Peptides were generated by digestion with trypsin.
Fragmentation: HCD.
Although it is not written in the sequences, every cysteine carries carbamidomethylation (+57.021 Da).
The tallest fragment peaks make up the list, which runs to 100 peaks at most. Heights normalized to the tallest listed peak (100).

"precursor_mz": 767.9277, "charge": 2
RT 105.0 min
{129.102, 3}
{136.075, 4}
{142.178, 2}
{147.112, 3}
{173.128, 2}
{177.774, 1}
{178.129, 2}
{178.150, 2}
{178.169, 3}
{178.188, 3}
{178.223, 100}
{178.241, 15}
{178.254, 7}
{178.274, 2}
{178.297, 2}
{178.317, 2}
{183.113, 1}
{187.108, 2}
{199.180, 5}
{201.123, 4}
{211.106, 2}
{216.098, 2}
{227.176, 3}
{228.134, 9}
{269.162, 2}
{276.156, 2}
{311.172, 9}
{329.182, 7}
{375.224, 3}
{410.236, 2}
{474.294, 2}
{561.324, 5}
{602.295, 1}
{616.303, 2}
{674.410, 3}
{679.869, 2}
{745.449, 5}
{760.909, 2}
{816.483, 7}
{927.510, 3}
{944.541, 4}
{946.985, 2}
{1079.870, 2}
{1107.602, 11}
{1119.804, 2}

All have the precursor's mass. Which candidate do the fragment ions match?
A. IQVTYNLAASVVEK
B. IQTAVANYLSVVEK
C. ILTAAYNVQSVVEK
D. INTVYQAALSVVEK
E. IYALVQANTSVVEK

The answer is D, INTVYQAALSVVEK. Matched b and y fragment ions: 6 for A, 6 for B, 6 for C, 12 for D and 5 for E.

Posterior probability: 99%
Interpreted peaks: 129.102 y1-H2O, 136.075 Imm-Y, 147.112 y1, 211.106 b2-NH3, 228.134 b2, 276.156 y2, 311.172 b3-H2O, 329.182 b3, 375.224 y3, 410.236 b4-H2O, 474.294 y4, 561.324 y5, 674.410 y6, 745.449 y7, 816.483 y8, 927.510 y9-NH3, 944.541 y9, 1107.602 y10